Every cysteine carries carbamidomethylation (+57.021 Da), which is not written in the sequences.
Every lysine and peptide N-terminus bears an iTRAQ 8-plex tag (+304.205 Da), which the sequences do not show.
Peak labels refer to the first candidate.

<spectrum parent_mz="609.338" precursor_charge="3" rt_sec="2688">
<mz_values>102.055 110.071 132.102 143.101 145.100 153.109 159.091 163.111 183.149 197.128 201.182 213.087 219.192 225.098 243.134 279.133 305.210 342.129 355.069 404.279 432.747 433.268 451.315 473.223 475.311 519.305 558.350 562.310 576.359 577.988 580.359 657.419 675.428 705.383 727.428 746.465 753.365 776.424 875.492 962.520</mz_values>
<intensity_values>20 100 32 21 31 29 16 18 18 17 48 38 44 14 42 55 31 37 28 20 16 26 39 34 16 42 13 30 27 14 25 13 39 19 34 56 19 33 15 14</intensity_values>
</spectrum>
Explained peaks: 102.055 E immonium, 110.071 H immonium, 159.091 W immonium, 305.210 intact tag, 404.279 b1, 432.747 y4^2, 451.315 y1, 519.305 b2, 580.359 y2, 705.383 b3, 727.428 y3, 776.424 b4, 875.492 b5, 962.520 b6
Proposed sequence: VDWAVSHFEK (99%)
Molecular formula: C71[13C]14H128N20[15N]2O22
Theoretical neutral mass: 1824.9984 Da
Share of listed intensity explained: 36%
Backbone bonds with an ion: 9 of 9
Protein match: Ribosomal protein L3 (C7M84_022333, A0A3R7PW55)
Protein's organism: Penaeus vannamei
Observed mass: 1824.992 Da
Order taken from the database: none

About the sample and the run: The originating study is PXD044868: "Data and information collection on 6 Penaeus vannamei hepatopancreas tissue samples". Species of origin: Penaeus vannamei. The sample: material: hepatopancreas; treatment: white spot syndrome virus infection; time: 12 h post infection. Proteolysis was carried out with trypsin. Spectra were acquired on Q Exactive HF.